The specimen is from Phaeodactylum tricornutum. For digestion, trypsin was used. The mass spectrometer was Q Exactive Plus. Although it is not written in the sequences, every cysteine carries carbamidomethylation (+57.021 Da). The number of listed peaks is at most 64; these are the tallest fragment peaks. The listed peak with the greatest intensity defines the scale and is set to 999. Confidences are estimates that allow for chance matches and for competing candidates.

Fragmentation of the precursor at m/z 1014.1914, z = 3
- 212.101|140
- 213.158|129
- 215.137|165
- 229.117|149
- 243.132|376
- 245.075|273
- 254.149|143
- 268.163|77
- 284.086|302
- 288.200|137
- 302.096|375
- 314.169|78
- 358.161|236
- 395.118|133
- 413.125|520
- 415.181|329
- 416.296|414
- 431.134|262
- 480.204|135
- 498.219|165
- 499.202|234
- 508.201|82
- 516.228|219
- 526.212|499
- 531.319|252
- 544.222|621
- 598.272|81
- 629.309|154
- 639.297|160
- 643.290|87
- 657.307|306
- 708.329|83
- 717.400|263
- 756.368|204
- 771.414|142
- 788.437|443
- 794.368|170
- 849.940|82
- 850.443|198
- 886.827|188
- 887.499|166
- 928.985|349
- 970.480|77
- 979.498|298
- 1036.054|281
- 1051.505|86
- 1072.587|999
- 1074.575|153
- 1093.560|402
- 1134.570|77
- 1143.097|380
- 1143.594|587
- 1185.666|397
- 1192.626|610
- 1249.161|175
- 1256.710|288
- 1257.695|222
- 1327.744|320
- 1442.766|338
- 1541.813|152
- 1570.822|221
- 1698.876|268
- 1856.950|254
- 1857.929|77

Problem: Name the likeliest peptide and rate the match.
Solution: EGDELIVVDLTGTGAQDAAIGQVAWDKLR
Certainty: 0.99

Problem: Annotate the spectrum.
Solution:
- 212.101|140 ?
- 213.158|129 internal IV
- 215.137|165 internal LT
- 229.117|149 internal DL
- 243.132|376 internal EL
- 245.075|273 internal DE
- 254.149|143 ?
- 268.163|77 ?
- 284.086|302 b3-18
- 288.200|137 y2
- 302.096|375 b3
- 314.169|78 internal VVD
- 358.161|236 internal DEL
- 395.118|133 ?
- 413.125|520 b4-18
- 415.181|329 internal GDEL
- 416.296|414 y3
- 431.134|262 b4
- 480.204|135 ?
- 498.219|165 ?
- 499.202|234 ?
- 508.201|82 ?
- 516.228|219 a5
- 526.212|499 b5-18
- 531.319|252 y4
- 544.222|621 b5
- 598.272|81 ?
- 629.309|154 a6
- 639.297|160 b6-18
- 643.290|87 ?
- 657.307|306 b6
- 708.329|83 ?
- 717.400|263 y5
- 756.368|204 b7
- 771.414|142 y6-17
- 788.437|443 y6
- 794.368|170 ?
- 849.940|82 y16^2
- 850.443|198 ?
- 886.827|188 ?
- 887.499|166 y7
- 928.985|349 y18^2
- 970.480|77 b9
- 979.498|298 y19^2
- 1036.054|281 y20^2
- 1051.505|86 ?
- 1072.587|999 y9
- 1074.575|153 ?
- 1093.560|402 y21^2
- 1134.570|77 y22-17^2
- 1143.097|380 y22^2
- 1143.594|587 y22^2 iso1
- 1185.666|397 y10
- 1192.626|610 y23^2
- 1249.161|175 y24^2
- 1256.710|288 y11
- 1257.695|222 ?
- 1327.744|320 y12
- 1442.766|338 y13
- 1541.813|152 ?
- 1570.822|221 y14
- 1698.876|268 y16
- 1856.950|254 y18
- 1857.929|77 ?

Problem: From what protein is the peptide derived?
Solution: Ornithine cyclodeaminase (PTTT1_LOCUS48547, A0A8J9X9H9), residues 316 to 344.